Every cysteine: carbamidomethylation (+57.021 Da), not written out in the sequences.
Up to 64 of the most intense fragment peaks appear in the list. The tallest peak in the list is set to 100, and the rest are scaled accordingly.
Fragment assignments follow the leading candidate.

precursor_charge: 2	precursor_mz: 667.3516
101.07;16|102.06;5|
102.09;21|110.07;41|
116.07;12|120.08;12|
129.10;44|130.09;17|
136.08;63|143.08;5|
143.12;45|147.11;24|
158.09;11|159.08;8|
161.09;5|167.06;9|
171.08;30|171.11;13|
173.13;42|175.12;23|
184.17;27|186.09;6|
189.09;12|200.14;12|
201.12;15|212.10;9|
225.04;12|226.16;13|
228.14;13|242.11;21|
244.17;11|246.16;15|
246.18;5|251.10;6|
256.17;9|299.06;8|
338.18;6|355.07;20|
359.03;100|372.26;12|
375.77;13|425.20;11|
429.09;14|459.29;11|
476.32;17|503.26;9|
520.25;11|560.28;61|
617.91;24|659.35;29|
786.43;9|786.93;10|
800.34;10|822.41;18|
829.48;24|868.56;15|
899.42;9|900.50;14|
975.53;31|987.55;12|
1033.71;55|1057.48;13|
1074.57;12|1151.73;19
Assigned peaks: 147.11 (y1), 246.18 (y2), 459.29 (y4), 829.48 (y8), 900.50 (y9), 987.55 (y10), 1074.57 (y11), 189.09 (b2), 129.10 (y1-H2O), 130.09 (y1-NH3), 171.08 (b2-H2O), 242.11 (b3-H2O), 161.09 (a2), 102.06 (immonium E)
Assignment: STASSAGEALNVVK
Certainty: 99%
Close rivals: -
Chemical formula: C55H96N16O22
Error: +0.1 ppm
Backbone bonds with an ion: 8 of 13
From protein: Uncharacterized protein (Tb03.48O8.730, Q582T5)
Position in protein: 75-88
Measured neutral mass: 1332.689 Da
Order not shown by the fragments: S1-T2, G7-L10, N11-V12

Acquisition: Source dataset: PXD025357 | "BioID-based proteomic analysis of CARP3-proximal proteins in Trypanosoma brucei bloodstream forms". The material is from Trypanosoma brucei. The digestion used trypsin. Instrument | Q Exactive. Where isotope peaks gave a fragment's charge, it was converted to its singly charged m/z.